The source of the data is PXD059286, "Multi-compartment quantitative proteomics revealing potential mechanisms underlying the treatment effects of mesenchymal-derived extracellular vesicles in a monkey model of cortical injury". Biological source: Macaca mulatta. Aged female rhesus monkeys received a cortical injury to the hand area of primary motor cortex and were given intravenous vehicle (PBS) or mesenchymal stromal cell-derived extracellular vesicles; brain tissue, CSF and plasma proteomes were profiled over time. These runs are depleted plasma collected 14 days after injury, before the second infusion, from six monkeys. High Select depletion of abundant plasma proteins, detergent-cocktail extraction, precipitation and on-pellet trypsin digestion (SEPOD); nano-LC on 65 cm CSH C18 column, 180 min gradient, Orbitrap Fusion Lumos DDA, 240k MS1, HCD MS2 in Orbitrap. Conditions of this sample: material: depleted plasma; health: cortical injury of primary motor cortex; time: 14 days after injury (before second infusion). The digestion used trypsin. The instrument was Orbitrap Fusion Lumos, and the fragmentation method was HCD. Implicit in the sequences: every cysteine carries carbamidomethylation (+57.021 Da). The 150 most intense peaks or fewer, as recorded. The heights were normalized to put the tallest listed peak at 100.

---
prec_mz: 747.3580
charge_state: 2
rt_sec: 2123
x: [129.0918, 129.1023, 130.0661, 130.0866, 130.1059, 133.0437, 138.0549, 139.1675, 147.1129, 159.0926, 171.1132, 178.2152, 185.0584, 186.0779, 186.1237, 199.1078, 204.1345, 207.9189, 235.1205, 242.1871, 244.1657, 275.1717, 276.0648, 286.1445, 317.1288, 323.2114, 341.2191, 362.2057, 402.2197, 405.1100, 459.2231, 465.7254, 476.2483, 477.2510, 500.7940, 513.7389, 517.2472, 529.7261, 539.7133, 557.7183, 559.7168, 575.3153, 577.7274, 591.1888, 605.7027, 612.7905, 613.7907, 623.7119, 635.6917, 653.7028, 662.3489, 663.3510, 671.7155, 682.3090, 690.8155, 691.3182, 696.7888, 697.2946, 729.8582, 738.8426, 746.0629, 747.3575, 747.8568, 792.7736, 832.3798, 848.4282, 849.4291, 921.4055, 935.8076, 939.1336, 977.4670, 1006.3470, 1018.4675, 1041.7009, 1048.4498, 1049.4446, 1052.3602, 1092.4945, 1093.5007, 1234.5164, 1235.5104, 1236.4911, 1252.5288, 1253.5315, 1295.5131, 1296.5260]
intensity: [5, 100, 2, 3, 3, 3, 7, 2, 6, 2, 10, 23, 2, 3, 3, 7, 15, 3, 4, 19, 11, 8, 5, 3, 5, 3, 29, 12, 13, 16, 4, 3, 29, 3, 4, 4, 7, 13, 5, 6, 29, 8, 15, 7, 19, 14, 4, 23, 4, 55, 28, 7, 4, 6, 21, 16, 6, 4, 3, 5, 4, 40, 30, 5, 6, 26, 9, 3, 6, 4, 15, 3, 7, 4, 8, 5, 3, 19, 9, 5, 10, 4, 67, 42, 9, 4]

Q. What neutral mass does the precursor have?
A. 1492.701 Da = 2 × (m/z − 1.00728).

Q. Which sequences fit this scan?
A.
1. LKCDEWSVNSAGK, 99%

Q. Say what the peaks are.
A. 129.1023 y1-H2O; 130.0866 y1-NH3; 130.1059 y1-H2O 13C; 133.0437 Imm-C(cam); 147.1129 y1; 159.0926 Imm-W; 186.1237 y2-H2O; 204.1345 y2; 242.1871 b2; 275.1717 y3; 276.0648 internal CD; 362.2057 y4; 402.2197 b3; 405.1100 internal CDE; 459.2231 y5-NH3; 476.2483 y5; 477.2510 y5 13C; 517.2472 b4; 575.3153 y6; 591.1888 internal CDEW; 662.3489 y7; 663.3510 y7 13C; 682.3090 y12-NH3^2+; 690.8155 y12^2+; 691.3182 y12^2+ 13C; 738.8426 precursor-NH3^2+; 747.3575 precursor^2+; 747.8568 precursor^2+ 13C; 848.4282 y8; 849.4291 y8 13C; 977.4670 y9; 1018.4675 b8; 1092.4945 y10; 1093.5007 y10 13C; 1234.5164 y11-H2O; 1235.5104 y11-NH3; 1252.5288 y11; 1253.5315 y11 13C

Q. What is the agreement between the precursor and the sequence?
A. The calculated m/z equals 747.3563; accordingly, the error equals +2.3 ppm.

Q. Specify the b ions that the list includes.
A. b2, b3, b4 and b8.

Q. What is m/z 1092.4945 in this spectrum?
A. The signal at m/z 1092.4945 corresponds to y10, namely the last 10 residues (DEWSVNSAGK), charge 1+.